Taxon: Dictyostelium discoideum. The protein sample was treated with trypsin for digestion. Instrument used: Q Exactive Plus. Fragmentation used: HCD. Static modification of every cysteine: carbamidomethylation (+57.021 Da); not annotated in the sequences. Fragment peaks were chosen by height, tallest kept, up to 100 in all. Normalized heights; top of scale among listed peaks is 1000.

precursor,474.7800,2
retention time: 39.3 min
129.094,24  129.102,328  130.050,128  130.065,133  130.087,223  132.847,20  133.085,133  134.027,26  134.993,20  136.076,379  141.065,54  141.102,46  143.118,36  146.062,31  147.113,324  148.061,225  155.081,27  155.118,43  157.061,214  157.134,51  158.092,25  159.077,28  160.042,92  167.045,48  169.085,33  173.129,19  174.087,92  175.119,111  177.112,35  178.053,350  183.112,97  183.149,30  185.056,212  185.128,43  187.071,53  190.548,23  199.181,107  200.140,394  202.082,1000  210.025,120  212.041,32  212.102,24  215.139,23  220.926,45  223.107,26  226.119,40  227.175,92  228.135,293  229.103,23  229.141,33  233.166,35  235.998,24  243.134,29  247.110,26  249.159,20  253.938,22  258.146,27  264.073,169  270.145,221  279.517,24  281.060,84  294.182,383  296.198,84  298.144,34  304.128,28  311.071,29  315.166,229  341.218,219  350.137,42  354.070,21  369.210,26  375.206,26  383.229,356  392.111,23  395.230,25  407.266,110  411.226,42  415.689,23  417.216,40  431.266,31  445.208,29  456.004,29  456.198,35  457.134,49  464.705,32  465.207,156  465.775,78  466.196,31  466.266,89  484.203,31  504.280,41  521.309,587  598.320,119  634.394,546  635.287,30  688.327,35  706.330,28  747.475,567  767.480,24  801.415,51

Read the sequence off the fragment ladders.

For the precursor at m/z 474.7800 in charge state 2+, the neutral mass is 947.545 Da.

Beginning at water plus a proton (19.018), read the y ions from the C-terminus:
y1 147.113: +128.095 = K
y2 294.182: +147.069 = F
y3 407.266: +113.084 = L/I
y4 521.309: +114.043 = N
y5 634.394: +113.085 = L/I
y6 747.475: +113.081 = L/I
Gap between the last y ion and the whole peptide (MH+): 201.08 = a gap that may be N + S (this step gives no order)

The b series goes from the N-terminus, and its starting value is a proton (1.007):
b2 202.082: +201.075 = a gap that may be N + S (this step gives no order)
b3 315.166: +113.084 = L/I

These steps get as far as [gap 201.075]LLNLFK, leaving the gaps open. L stands for leucine or isoleucine, which have the same mass.

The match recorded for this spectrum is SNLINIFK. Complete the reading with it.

201.075 Da is SN, whose residues add up to 201.075.
The peptide's calculated mass is 947.544 Da.

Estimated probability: 0.99
Explained peaks: 129.102 -> y1-H2O, 130.087 -> y1-NH3, 147.113 -> y1, 174.087 -> a2, 185.056 -> b2-NH3, 199.181 -> int. LI-CO, 200.140 -> int. NL-CO, 202.082 -> b2, 227.175 -> int. LI, 228.135 -> int. NL, 229.141 -> int. NL isotope, 294.182 -> y2, 298.144 -> b3-NH3, 315.166 -> b3, 341.218 -> int. NLI, 375.206 -> int. NIF, 407.266 -> y3, 411.226 -> b4-NH3, 431.266 -> y7^2+, 465.775 -> parent-H2O^2+, 466.266 -> parent-NH3^2+, 504.280 -> y4-NH3, 521.309 -> y4, 634.394 -> y5, 747.475 -> y6